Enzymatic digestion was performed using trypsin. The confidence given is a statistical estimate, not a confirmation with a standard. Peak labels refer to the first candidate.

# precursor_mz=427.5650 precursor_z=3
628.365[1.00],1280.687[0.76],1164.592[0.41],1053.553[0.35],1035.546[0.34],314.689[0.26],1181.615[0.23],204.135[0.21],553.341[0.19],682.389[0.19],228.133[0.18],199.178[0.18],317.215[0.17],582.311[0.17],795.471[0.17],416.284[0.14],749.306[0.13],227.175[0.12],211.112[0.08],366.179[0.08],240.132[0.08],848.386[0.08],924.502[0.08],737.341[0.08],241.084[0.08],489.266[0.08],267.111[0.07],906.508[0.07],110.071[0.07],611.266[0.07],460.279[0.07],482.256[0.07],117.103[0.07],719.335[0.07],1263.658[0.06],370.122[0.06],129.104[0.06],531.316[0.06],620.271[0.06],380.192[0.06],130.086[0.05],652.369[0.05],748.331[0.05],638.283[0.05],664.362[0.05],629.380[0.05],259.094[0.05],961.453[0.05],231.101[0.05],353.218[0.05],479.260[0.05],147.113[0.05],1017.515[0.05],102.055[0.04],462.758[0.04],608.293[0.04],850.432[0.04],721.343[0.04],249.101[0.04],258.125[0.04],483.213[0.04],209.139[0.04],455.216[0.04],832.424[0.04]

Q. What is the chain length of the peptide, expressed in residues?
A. 11 residues long.

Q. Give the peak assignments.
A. 147.113 [y1]; 204.135 [y2]; 317.215 [y3]; 416.284 [y4]; 553.341 [y5]; 682.389 [y6]; 795.471 [y7]; 924.502 [y8]; 462.758 [y8++]; 1053.553 [y9]; 1181.615 [y10]; 228.133 [b2]; 129.104 [y1-H2O]; 130.086 [y1-NH3]; 664.362 [y6-H2O]; 906.508 [y8-H2O]; 1035.546 [y9-H2O]; 1164.592 [y10-NH3]; 582.311 [y10-H2O++]; 211.112 [b2-NH3]; 848.386 [b7-NH3]; 1280.687 [prec]; 231.101 [int. EE-CO]; 241.084 [int. EE-H2O]; 249.101 [int. EH-H2O]; 259.094 [int. EE]; 267.111 [int. EH]; 366.179 [int. EHV]; 380.192 [int. IEH]; 479.260 [int. IEHV]; 102.055 [E immonium]; 110.071 [H immonium]

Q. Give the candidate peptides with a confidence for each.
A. VQEEIEHVIGK
Posterior probability: 99%

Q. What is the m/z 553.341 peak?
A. The peak at m/z 553.341 is the ion y5, which here means the last 5 residues (HVIGK), charge 1+.

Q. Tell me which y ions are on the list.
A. y1, y2, y3, y4, y5, y6, y7, y8, y9 and y10.

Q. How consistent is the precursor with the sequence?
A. -3.2 ppm, based on a calculated m/z of 427.5663.